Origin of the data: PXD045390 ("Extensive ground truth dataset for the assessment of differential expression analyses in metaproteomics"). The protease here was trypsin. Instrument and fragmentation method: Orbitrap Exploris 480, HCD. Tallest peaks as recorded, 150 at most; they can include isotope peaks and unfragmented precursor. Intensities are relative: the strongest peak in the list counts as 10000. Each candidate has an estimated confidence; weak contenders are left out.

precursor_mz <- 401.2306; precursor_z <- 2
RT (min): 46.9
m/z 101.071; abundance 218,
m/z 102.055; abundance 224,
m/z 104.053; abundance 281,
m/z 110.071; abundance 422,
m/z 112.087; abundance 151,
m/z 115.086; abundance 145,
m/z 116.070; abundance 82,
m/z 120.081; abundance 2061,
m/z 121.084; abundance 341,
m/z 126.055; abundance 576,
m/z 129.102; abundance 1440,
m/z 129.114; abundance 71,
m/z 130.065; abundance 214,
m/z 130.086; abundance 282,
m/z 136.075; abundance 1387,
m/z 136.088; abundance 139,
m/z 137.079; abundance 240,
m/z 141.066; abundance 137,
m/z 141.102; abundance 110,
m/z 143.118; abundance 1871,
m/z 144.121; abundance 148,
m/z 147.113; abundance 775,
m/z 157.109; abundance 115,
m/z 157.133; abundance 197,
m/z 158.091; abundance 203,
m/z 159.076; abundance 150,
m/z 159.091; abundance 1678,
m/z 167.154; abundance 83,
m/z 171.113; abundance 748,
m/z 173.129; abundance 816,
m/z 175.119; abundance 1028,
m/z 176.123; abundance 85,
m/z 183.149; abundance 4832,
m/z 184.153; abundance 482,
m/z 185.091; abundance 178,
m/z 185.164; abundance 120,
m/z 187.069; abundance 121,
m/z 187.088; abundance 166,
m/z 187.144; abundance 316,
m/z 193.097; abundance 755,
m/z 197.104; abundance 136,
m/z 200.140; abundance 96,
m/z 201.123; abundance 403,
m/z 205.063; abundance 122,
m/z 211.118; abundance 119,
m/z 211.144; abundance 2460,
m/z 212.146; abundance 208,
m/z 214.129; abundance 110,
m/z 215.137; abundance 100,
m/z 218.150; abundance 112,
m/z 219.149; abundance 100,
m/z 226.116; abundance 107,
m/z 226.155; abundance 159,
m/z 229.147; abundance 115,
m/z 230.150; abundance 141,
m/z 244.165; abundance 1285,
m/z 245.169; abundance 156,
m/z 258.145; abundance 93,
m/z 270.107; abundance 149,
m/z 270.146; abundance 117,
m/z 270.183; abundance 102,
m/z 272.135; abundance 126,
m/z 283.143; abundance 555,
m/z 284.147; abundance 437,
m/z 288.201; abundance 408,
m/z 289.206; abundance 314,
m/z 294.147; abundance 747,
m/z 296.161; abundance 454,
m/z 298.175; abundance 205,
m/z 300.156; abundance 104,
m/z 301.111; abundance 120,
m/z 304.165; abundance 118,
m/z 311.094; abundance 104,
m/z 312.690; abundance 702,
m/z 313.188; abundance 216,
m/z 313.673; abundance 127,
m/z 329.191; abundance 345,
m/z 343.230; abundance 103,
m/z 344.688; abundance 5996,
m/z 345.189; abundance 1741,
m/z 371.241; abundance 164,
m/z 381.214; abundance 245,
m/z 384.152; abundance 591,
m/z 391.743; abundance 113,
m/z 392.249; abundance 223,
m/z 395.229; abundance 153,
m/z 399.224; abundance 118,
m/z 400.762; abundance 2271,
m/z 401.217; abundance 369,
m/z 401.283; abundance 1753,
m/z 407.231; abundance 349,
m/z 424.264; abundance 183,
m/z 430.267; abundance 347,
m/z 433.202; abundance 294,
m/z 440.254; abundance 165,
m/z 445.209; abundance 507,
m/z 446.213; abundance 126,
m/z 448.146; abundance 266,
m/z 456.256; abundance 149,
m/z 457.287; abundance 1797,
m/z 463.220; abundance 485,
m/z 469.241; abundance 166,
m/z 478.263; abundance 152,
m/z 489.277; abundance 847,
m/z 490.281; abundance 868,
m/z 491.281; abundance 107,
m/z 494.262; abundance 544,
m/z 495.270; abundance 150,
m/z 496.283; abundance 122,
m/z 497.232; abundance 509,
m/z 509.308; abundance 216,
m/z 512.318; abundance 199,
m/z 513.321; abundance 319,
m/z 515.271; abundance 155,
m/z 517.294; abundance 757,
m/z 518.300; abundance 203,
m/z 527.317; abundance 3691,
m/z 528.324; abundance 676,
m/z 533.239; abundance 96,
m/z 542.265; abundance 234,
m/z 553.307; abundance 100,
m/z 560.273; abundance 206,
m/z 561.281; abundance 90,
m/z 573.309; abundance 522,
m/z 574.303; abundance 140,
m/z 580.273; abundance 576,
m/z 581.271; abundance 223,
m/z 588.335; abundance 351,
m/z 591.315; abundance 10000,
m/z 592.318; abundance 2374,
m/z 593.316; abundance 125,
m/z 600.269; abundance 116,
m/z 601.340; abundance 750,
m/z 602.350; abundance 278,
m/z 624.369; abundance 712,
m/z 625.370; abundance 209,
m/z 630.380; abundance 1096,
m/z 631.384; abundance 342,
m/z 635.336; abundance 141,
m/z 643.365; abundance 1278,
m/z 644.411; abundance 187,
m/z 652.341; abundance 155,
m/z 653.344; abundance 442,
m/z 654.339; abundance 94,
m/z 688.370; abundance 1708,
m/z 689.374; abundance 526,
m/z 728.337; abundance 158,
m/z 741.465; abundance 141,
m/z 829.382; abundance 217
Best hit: LPPSLM[Oxidation]K
Conf.: 99%
Modified residues: oxidation on M6
Molecular formula: C36H64N8O10S
Calculated mass: 800.4466 Da
Explained intensity: 52%
Bonds covered: 6 of 6
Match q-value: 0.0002
Annotated peaks: imm(M) = 104.053 | y1-H2O = 129.102 | y1-NH3 = 130.086 | y1 = 147.113 | internal SL-CO = 173.129 | a2 = 183.149 | a2 isotope = 184.153 | internal PS = 185.091 | internal SL = 201.123 | b2 = 211.144 | b2 isotope = 212.146 | y2-CH4SO = 230.150 | y2 = 294.147 | y5++ = 296.161 | internal PSL = 298.175 | y6-CH4SO++ = 312.690 | y6-CH4SO++ isotope = 313.188 | y6++ = 344.688 | y6++ isotope = 345.189 | b4 = 395.229 | y3 = 407.231 | y4-CH4SO = 430.267 | internal PSLM[Oxidation] = 445.209 | internal PSLM[Oxidation] isotope = 446.213 | y4 = 494.262 | y4 isotope = 495.270 | y5-CH4SO = 527.317 | y5-CH4SO isotope = 528.324 | internal PPSLM[Oxidation] = 542.265 | y5-H2O = 573.309 | y5 = 591.315 | y5 isotope = 592.318 | y6-CH4SO = 624.369 | y6-CH4SO isotope = 625.370 | y6 = 688.370 | y6 isotope = 689.374